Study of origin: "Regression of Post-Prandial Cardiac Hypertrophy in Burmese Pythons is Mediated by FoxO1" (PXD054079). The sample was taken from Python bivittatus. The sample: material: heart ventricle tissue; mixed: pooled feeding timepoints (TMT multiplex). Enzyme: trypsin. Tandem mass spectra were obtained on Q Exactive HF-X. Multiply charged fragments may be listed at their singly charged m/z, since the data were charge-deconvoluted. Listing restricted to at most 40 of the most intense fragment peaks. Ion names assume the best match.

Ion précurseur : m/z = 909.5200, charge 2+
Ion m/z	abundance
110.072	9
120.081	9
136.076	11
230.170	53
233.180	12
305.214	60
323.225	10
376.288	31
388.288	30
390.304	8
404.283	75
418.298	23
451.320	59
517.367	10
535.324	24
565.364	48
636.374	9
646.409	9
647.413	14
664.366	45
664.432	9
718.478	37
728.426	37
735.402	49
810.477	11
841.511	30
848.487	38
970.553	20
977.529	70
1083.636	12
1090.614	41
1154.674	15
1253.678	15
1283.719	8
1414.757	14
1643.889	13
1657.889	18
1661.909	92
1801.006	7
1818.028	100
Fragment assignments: imm(Y) at 136.08 | intact tag at 305.21 | a1 at 376.29 | b1 at 404.28 | y1 at 451.32 | b2 at 535.32 | y2 at 565.36 | a3 at 636.37 | b3 at 664.37 | y3 at 728.43 | b4 at 735.40 | y4 at 841.51 | b5 at 848.49 | y5 at 970.55 | b6 at 977.53 | y6 at 1083.64 | b7 at 1090.61 | y7 at 1154.67 | b8 at 1253.68 | y8 at 1283.72 | y9 at 1414.76 | prec at 1818.03
Putative peptide: [TMTpro]-VMEALELYNK[TMTpro] (confidence 99%)
Modified residues: a TMTpro tag on the N-terminus and a TMTpro tag on K10
Formula: C70[13C]14H138N14[15N]4O23S
Error: +0.0 ppm
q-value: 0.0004
Protein: Signal transducing adapter molecule 2 (LOC103052978, A0A9F2KVP6)
Location: 149-158
Order taken from the database: none